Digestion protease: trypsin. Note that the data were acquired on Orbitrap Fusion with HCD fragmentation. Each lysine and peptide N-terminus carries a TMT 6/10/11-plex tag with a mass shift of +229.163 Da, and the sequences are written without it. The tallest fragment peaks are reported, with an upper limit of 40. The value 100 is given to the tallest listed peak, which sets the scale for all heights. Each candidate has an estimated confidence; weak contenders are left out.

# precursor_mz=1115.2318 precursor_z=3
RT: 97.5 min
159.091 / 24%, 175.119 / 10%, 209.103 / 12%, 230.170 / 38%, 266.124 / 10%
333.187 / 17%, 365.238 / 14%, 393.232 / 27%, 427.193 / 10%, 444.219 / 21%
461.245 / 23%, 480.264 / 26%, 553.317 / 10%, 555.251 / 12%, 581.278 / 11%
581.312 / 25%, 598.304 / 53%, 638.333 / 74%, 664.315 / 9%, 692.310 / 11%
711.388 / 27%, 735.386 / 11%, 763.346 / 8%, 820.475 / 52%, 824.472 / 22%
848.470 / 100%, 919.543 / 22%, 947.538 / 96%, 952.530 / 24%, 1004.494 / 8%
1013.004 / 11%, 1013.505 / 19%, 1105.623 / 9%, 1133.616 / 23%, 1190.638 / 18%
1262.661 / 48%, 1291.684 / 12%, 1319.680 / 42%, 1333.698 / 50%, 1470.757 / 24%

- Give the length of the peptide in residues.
  28 residues.

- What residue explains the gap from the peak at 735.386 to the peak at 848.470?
  The peaks are 113.084 apart, matching leucine or isoleucine (L/I) with residue mass 113.084.

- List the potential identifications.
  YSTGPIVWGEPGTNGQHAFYQLIHQGTR (99%)

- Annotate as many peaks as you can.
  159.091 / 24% [imm W], 175.119 / 10% [y1], 209.103 / 12% [int. HA], 230.170 / 38% [whole tag], 266.124 / 10% [int. QH]
333.187 / 17% [y3], 365.238 / 14% [a1], 393.232 / 27% [b1], 427.193 / 10% [int. PGTNG], 444.219 / 21% [y4-NH3]
461.245 / 23% [y4], 480.264 / 26% [b2], 553.317 / 10% [a3], 555.251 / 12% [int. PGTNGQ], 581.278 / 11% [y5-NH3]
581.312 / 25% [b3], 598.304 / 53% [y5], 638.333 / 74% [b4], 664.315 / 9% [?], 692.310 / 11% [?]
711.388 / 27% [y6], 735.386 / 11% [b5], 763.346 / 8% [?], 820.475 / 52% [a6], 824.472 / 22% [y7]
848.470 / 100% [b6], 919.543 / 22% [a7], 947.538 / 96% [b7], 952.530 / 24% [y8], 1004.494 / 8% [y18-NH3^2+]
1013.004 / 11% [y18^2+], 1013.505 / 19% [y18^2+ iso1], 1105.623 / 9% [a8], 1133.616 / 23% [b8], 1190.638 / 18% [b9]
1262.661 / 48% [y10], 1291.684 / 12% [a10], 1319.680 / 42% [b10], 1333.698 / 50% [y11], 1470.757 / 24% [y12]

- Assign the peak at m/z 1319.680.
  Assignment for m/z 1319.680: b10, i.e. the first 10 residues (YSTGPIVWGE), charge 1+.

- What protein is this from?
  Glucose-6-phosphate isomerase (Pgi, P52029), residues 377 to 404.